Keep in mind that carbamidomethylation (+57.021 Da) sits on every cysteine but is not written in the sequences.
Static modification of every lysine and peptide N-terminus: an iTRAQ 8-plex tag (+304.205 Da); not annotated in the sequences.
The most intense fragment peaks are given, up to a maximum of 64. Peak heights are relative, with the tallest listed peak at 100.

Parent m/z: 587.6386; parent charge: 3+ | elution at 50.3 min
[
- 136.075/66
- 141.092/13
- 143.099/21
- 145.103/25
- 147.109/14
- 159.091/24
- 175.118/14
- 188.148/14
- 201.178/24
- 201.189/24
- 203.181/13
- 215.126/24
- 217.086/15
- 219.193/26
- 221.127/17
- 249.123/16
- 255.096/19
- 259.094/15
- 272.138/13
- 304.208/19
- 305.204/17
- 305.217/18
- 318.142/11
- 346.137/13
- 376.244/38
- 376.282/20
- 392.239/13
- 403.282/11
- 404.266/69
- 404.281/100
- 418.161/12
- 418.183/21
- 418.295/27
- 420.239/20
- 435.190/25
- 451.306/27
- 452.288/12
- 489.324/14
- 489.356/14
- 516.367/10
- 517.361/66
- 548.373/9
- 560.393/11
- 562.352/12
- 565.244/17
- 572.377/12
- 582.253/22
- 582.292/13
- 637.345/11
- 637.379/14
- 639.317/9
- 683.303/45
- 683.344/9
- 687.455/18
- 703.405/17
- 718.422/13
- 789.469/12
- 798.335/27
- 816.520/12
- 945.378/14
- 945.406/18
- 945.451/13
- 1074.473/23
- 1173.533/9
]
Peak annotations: imm(Y) = 136.075 | y1+ = 175.118 | y2+ = 272.138 | a1+ = 376.282 | b1+ = 404.281 | b2+ = 517.361 | y4-NH3+ = 565.244 | y5+ = 683.303 | y6+ = 798.335 | b5+ = 816.520 | y7+ = 945.406 | y8+ = 1074.473 | y9+ = 1173.533
Rank 1: VIAVEFDTFYD(-h2o)R
P(correct): 85%
Competing matches: another sequence or form (15%)
Modifications: dehydration on D11 | Formula: C76[13C]7H121N18[15N]O23 | Calculated mass: 1759.9088 Da | Matched intensity: 32% | Cleavages seen: 9 of 11 | Protein: Lectin (Ahy_B09g098987, A0A444XSL0) | Organism: Arachis hypogaea | Neutral mass: 1759.894 Da | Order not shown by the fragments: T8-Y10

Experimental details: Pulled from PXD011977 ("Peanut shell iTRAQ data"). Species of origin: Arachis hypogaea. Sample conditions: run type: fraction series; material: shell; extract: high-pH reversed-phase peptide fraction; itraq channels: mixed treatment conditions. The proteins underwent trypsin digestion. The mass spectrometer was TripleTOF 5600.